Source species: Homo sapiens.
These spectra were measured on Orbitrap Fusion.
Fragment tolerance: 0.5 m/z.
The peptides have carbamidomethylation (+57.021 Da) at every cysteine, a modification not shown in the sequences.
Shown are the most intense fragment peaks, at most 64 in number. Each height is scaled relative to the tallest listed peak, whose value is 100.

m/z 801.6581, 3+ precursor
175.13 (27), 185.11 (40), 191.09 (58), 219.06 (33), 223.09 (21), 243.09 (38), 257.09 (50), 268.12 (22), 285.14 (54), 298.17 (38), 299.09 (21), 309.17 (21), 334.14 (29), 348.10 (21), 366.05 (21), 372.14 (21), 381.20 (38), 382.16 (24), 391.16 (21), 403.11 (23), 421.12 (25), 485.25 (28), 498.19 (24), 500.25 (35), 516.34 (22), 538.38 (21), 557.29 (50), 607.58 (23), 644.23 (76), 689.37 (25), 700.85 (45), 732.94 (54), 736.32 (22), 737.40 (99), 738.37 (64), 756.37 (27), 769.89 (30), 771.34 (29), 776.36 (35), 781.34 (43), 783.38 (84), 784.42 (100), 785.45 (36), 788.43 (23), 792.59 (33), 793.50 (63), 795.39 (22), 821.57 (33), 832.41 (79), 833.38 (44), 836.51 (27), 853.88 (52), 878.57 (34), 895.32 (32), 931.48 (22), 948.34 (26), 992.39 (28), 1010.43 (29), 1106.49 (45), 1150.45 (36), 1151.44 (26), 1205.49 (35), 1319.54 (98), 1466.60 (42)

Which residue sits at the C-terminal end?
Arginine (R).

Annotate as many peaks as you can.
[(185.11, "y1"), (500.25, "y6"), (557.29, "y7"), (644.23, "y8"), (781.34, "y9"), (391.16, "y9++"), (895.32, "y10"), (1010.43, "y11"), (689.37, "y14++"), (732.94, "y15++"), (853.88, "y17++"), (219.06, "b2"), (334.14, "b3"), (421.12, "b4"), (403.11, "b4-H2O"), (191.09, "a2"), (607.58, "y18+++ or y13++"), (992.39, "y19++ or y11-H2O")]

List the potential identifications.
SMDSYLNQSYGM(ox)DNHSGGGGGSR(+10)
ID confidence: 99%
Next best: n/a

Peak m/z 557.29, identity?
The peak at m/z 557.29 comes from y7, that is, the last 7 residues (GGGGGSR), charge 1+.

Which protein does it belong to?
DBIRD complex subunit ZNF326 (ZNF326, Q5BKZ1), residues 48 to 70.